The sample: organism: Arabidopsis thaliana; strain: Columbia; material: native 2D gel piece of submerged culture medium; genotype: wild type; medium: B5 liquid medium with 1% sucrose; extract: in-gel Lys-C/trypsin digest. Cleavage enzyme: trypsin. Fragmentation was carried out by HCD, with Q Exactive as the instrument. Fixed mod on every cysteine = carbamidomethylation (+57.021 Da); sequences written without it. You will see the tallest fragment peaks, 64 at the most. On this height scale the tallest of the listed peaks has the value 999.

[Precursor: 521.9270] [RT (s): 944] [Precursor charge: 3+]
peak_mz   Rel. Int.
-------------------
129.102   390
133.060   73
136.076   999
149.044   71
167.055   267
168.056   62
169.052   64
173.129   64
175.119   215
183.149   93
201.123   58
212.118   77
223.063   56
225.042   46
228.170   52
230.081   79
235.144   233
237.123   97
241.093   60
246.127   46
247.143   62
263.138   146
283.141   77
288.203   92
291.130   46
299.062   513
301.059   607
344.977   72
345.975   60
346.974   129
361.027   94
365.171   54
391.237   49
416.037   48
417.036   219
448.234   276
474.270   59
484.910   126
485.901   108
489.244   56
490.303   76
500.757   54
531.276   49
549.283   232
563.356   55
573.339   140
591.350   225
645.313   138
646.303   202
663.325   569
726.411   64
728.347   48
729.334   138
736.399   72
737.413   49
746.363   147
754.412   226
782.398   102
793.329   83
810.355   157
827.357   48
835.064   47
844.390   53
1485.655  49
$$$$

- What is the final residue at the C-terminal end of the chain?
  That is arginine (R).

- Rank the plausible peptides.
  KVYVTYM[Oxidation]NTCIR, probability 99%

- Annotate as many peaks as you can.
  - 136.08: Y immonium
- 663.33: y5
- 448.23: y3
- 235.14: internal VY-CO
- 549.28: y4
- 754.41: b6
- 591.35: b5
- 175.12: y1
- 646.30: y5-NH3
- 810.36: y6
- 746.36: y6-CH4SO
- 263.14: internal VY
- 573.34: b5-H2O
- 645.31: y5-H2O
- 288.20: y2
- 793.33: y6-NH3
- 490.30: b4
- 736.40: b6-H2O
- 173.13: internal VT-CO
- 201.12: internal VT
- 563.36: a5
- 228.17: b2
- 391.24: b3
- 531.28: y4-H2O

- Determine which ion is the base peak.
  m/z 136.076 is Y immonium: the immonium ion of tyrosine.

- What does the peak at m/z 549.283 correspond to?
  m/z 549.283 corresponds to y4, i.e. the last 4 residues (TCIR), charge 1+.

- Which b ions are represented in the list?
  b2, b3, b4, b5 and b6.